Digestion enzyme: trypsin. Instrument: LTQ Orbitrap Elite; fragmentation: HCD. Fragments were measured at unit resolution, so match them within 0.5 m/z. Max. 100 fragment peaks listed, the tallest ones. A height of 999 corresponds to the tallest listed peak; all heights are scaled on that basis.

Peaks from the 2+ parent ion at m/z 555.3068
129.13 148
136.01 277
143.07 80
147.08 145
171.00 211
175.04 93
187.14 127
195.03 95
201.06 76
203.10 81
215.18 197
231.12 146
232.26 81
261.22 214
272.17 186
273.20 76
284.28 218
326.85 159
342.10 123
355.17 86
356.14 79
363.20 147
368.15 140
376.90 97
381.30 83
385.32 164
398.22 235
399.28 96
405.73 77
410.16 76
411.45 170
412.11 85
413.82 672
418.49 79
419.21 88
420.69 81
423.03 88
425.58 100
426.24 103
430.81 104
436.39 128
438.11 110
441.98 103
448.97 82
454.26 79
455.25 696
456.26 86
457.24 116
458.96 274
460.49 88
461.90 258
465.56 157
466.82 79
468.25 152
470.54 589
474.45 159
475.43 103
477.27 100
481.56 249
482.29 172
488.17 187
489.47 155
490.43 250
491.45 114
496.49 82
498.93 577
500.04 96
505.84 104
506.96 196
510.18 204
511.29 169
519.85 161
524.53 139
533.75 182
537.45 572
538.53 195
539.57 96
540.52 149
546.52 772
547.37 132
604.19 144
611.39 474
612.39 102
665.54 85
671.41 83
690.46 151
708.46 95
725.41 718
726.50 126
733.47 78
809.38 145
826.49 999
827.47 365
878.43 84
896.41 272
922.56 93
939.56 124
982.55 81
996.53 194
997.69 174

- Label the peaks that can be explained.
  147.08 is y1; 261.22 is y2; 398.22 is y3; 455.25 is y4; 611.39 is y6; 725.41 is y7; 826.49 is y8; 413.82 is y8^2; 939.56 is y9; 470.54 is y9^2; 996.53 is y10; 498.93 is y10^2; 284.28 is b3; 385.32 is b4; 129.13 is y1-H2O; 809.38 is y8-NH3; 143.07 is a2; 482.29 is b5-NH3 or b10^2; 546.52 is prec-H2O^2; 456.26 is y4+i; 612.39 is y6+i; 726.50 is y7+i; 827.47 is y8+i

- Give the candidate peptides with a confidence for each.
  LGITNGVGHNK
Confidence: confident

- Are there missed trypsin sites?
  Zero.

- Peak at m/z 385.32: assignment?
  The identity of the m/z 385.32 peak is b4: the first 4 residues (LGIT), charge 1+.

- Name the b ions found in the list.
  b3 and b4.